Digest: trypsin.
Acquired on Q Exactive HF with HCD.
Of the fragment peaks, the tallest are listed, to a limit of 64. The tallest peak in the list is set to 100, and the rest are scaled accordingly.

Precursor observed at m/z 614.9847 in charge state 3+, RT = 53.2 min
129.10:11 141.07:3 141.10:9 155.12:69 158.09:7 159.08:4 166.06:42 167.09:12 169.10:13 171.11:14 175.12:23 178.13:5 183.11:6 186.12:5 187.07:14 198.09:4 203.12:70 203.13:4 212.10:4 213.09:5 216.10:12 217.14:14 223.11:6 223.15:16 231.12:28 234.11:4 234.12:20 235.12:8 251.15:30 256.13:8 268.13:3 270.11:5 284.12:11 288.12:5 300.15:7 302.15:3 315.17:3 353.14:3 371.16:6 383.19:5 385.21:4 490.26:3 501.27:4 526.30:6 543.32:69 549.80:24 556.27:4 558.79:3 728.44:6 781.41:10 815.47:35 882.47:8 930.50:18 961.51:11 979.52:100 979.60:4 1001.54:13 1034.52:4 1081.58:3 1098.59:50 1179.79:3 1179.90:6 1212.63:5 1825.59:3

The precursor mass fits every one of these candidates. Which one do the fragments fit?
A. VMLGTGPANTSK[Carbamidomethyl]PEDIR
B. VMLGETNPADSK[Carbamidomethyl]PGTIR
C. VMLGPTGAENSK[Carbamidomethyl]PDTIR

(B)
Matched b and y fragment ions: 4 for A, 11 for B and 3 for C.

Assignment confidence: very likely
Explained peaks: 158.09 (y_1-NH3), 175.12 (y_1), 186.12 (y_3-H2O++), 203.12 (a_2), 231.12 (b_2), 256.13 (internal PGT), 270.11 (internal GET-H2O), 284.12 (internal PAD), 288.12 (internal GET), 300.15 (internal LGE), 302.15 (internal MLG), 371.16 (internal PADS), 501.27 (y_9++), 526.30 (y_5-NH3), 543.32 (y_5), 549.80 (y_10++), 556.27 (internal PADSK[Carbamidomethyl]), 728.44 (y_6), 815.47 (y_7), 930.50 (y_8), 1001.54 (y_9), 1098.59 (y_10), 1212.63 (y_11)